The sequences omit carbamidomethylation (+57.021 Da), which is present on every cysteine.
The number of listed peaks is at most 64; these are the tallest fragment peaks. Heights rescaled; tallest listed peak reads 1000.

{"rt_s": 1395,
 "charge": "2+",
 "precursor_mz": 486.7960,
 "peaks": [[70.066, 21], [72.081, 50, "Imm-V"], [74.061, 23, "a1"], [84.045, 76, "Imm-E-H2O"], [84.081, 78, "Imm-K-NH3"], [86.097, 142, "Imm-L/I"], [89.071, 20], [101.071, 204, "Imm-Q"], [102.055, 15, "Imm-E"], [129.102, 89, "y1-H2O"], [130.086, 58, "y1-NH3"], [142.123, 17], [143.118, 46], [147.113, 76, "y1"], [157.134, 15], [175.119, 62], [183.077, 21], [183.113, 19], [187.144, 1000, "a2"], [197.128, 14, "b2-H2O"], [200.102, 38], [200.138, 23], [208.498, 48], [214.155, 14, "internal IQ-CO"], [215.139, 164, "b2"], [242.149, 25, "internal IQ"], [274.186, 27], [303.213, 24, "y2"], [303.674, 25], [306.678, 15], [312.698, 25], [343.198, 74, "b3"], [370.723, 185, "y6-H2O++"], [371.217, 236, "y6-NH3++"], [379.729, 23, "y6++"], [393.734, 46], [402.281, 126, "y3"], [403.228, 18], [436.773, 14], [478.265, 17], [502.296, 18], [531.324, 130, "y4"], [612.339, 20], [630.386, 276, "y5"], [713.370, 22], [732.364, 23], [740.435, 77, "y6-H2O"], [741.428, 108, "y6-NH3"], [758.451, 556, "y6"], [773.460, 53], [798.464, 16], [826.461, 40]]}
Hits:
1) TIQVEVRK (confidence 99%)
Modifications: none; Elemental formula: C42H77N13O13; Calculated monoisotopic mass: 971.5764 Da; Error: +1.1 ppm; Matched intensity: 84%; Bonds covered: 6 of 7; Order not fixed by the main ion series: T1-I2

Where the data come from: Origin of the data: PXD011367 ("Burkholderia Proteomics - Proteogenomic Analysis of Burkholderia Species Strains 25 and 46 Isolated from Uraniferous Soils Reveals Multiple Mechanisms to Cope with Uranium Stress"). Sample source (organism): Burkholderia sp. H5.7(2011). Sample details: strain: SRS-46; genome: SAMN08567954; material: cells; treatment: untreated (no uranium); dose: 0 µM uranium; time: 1 day; medium: 4 M medium with 0.04% yeast extract. Cleaved with trypsin. MS used: Q Exactive.